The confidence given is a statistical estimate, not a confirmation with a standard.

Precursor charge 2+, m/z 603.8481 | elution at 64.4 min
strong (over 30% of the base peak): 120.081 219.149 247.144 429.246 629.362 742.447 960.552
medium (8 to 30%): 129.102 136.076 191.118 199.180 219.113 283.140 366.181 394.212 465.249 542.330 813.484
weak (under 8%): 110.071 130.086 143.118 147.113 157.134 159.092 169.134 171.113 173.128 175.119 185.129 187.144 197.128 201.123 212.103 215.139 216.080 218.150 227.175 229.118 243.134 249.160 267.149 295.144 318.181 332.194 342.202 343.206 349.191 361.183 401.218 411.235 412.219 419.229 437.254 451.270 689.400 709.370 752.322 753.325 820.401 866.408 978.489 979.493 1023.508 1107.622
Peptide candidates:
#1 VFFAISLPNAK, 0.50
#2 VFFAISIPNAK, 0.50
Measured neutral mass: 1205.682 Da
Annotation (first sequence): 147.11 [y1], 218.15 [y2], 332.19 [y3], 429.25 [y4], 542.33 [y5], 629.36 [y6], 742.45 [y7], 813.48 [y8], 960.55 [y9], 1107.62 [y10], 247.14 [b2], 394.21 [b3], 465.25 [b4], 129.10 [y1-H2O], 130.09 [y1-NH3], 201.12 [y2-NH3], 411.24 [y4-H2O], 412.22 [y4-NH3], 219.15 [a2], 437.25 [a4], 157.13 [int AI-CO], 185.13 [int AI], 191.12 [int FA-CO], 212.10 [int PN], 219.11 [int FA], 267.15 [int FF-CO], 283.14 [int PNA], 295.14 [int FF], 366.18 [int FFA], 419.23 [int FAIS], 120.08 [F immonium]

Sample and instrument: Species listed for the study: Sulfurospirillum multivorans and Sulfurospirillum cavolei NBRC 109482. The sample: material: cells; extract: crude extract, short SDS gel cleanup. The proteins had been digested by trypsin. Data were collected with HCD fragmentation on Orbitrap Fusion.